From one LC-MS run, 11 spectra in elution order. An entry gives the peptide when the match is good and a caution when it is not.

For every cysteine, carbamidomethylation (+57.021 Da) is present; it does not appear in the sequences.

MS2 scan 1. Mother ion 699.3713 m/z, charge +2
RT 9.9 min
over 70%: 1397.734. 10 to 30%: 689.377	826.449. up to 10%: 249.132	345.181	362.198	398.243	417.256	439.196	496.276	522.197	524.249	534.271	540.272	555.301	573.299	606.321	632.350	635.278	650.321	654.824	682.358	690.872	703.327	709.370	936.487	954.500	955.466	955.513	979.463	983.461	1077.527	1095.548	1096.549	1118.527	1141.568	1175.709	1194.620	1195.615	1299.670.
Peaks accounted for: 632.350 is y6, 689.377 is y7, 826.449 is y8, 954.500 is y9, 606.321 is y12++, 345.181 is b4, 709.370 is b7, 1095.548 is b11, 1194.620 is b12, 936.487 is y9-H2O, 1077.527 is b11-H2O, 690.872 is precursor-NH3++, 1096.549 is b11 iso1, 1195.615 is b12 iso1
Assignment: VSGTVQHGESLVGK
Match probability: 99%
Order taken from the database: V1-S2, G3-T4, E9-L11, G13-K14

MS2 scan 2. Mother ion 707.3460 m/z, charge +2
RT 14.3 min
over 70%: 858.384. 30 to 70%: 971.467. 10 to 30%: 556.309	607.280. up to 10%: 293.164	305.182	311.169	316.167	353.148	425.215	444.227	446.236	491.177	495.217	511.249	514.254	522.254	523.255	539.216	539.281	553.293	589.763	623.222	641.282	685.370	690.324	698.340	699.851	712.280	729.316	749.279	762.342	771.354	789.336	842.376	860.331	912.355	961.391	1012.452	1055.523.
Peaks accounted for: 305.182 is y3, 771.354 is y7, 858.384 is y8, 971.467 is y9, 556.309 is b5, 425.215 is b4-H2O, 539.281 is b5-NH3, 698.340 is precursor-H2O++
Assignment: SLNQISSYESSAK
Match probability: 90%
Order taken from the database: S1-Q4, S7-S10, S11-K13

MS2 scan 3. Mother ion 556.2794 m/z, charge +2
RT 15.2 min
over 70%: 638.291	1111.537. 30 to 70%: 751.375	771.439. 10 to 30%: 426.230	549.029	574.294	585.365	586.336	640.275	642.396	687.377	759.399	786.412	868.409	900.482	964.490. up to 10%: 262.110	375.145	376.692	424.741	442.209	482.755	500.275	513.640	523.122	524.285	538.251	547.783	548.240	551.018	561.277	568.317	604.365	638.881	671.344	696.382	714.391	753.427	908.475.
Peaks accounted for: 638.291 is y5, 751.375 is y6, 964.490 is y9, 482.755 is y9++, 574.294 is y5-CH4SO, 687.377 is y6-CH4SO, 671.344 is b7-H2O, 524.285 is precursor-CH4SO++
Assignment: FGGVLSQM[+15.9949]TR
Match probability: 90%
Order taken from the database: G2-V4, S6-R10

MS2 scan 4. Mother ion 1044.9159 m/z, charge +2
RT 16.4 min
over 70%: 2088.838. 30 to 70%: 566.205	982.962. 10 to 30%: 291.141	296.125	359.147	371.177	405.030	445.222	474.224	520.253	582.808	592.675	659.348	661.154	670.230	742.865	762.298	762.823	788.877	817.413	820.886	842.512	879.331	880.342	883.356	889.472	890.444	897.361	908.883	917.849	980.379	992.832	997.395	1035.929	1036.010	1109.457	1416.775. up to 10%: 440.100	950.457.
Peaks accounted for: 883.356 is y7, 1109.457 is y9, 566.205 is b5, 879.331 is b8, 980.379 is b9
Assignment: SGEYEPSETPEPDSDYMR
Match probability: 60%

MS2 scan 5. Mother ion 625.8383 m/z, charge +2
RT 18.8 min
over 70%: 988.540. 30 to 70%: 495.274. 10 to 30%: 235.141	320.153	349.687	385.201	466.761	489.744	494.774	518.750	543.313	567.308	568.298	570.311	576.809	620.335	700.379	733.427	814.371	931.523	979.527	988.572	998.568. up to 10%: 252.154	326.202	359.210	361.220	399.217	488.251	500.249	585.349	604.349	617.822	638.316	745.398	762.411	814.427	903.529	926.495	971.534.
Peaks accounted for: 361.220 is y3, 620.335 is y6, 733.427 is y7, 931.523 is y9, 988.540 is y10, 494.774 is y10++, 567.308 is y11-H2O++, 500.249 is b5-H2O, 235.141 is a2
Assignment: VYGPTLSTAVSR
Match probability: 90%
Order taken from the database: V1-Y2, P4-T5, S7-A9, V10-R12

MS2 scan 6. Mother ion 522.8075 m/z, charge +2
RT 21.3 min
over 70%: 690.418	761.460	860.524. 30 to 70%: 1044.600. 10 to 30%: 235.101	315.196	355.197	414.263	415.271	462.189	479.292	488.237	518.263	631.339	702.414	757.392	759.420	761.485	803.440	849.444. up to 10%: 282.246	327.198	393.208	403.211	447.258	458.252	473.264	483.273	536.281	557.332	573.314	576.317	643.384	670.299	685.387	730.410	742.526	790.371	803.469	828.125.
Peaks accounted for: 414.263 is y4, 690.418 is y6, 761.460 is y7, 860.524 is y8, 479.292 is y9++, 355.197 is b4, 518.263 is b5, 631.339 is b6, 730.410 is b7, 702.414 is a7, 447.258 is internal-VAYI, 643.384 is internal-PVAYIV
Assignment: SPVAYIVPAK
Match probability: 99%
Order taken from the database: P8-K10

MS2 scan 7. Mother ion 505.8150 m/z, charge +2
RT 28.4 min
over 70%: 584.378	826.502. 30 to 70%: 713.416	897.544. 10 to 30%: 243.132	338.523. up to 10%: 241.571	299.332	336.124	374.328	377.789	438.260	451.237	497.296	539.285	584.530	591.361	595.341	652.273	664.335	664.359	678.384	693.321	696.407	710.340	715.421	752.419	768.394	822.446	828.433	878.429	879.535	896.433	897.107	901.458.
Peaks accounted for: 584.378 is y5, 713.416 is y6, 826.502 is y7, 897.544 is y8, 879.535 is y8-H2O, 497.296 is precursor-NH3++, 243.132 is internal-LE
Assignment: LALEPLQVK
Match probability: 98%
Order taken from the database: P5-K9

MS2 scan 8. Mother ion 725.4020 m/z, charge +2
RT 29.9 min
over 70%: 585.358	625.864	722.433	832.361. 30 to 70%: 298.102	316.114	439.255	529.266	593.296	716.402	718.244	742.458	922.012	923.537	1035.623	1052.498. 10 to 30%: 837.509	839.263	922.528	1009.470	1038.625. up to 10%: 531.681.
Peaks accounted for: 585.358 is y5, 722.433 is y6, 922.528 is y8, 1035.623 is y9, 316.114 is b3, 298.102 is b3-H2O, 716.402 is precursor-H2O++, 439.255 is internal-PILD
Assignment: EADVISLHPILDK
Match probability: 90%
Order taken from the database: E1-D3, S6-L7, P9-K13

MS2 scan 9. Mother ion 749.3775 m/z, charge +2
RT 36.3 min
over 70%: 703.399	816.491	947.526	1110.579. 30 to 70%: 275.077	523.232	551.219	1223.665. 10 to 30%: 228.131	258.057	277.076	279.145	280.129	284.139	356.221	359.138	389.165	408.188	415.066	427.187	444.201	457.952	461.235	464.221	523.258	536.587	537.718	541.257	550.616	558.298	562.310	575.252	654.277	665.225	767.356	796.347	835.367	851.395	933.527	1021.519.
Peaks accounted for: 703.399 is y6, 816.491 is y7, 947.526 is y8, 1110.579 is y9, 1223.665 is y10, 275.077 is b2, 551.219 is b4, 258.057 is b2-NH3, 523.232 is a4
Assignment: NCLYMISNEIIK
Match probability: 90%
Order taken from the database: N1-C2, S7-K12

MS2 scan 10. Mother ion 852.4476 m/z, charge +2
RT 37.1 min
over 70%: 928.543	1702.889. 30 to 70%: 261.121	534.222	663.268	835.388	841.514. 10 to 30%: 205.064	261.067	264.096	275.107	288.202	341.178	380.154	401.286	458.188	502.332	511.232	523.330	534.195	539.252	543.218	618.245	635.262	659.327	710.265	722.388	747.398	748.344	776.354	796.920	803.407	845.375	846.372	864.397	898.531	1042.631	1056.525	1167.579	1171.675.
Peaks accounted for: 288.202 is y2, 401.286 is y3, 502.332 is y4, 841.514 is y7, 928.543 is y8, 722.388 is y13++, 534.222 is b5, 663.268 is b6, 776.354 is b7, 845.375 is b8-H2O
Assignment: LM[+15.9949]GSEELSPELTILR
Match probability: 99%
Order taken from the database: L1-M2, G3-E5, P9-L11, L14-R15

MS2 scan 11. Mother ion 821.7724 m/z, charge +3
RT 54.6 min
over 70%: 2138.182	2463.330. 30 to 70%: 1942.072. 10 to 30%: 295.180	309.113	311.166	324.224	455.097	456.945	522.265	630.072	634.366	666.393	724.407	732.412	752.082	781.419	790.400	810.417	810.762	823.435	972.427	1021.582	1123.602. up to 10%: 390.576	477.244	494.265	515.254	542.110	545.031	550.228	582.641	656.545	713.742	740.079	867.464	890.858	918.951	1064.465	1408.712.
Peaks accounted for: 790.400 is y7, 1408.712 is y12, 1942.072 is y17, 2138.182 is y19, 522.265 is b5, 732.412 is b7, 2463.330 is precursor
Assignment: NPNPVPIPLIDINYLIDSDGRK
Match probability: 60%

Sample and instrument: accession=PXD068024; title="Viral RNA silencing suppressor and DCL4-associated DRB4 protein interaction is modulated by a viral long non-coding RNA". Organism of origin: Nicotiana benthamiana. The sample: material: leaf; treatment: TurboID-EYFP-p14 (bait); extract: streptavidin enrichment of biotinylated proteins; dose: 200 µM biotin; time: 40 h post-infiltration plus 6 h biotin; method: timsTOF Pro 2, DDA. The peptides result from digestion with trypsin.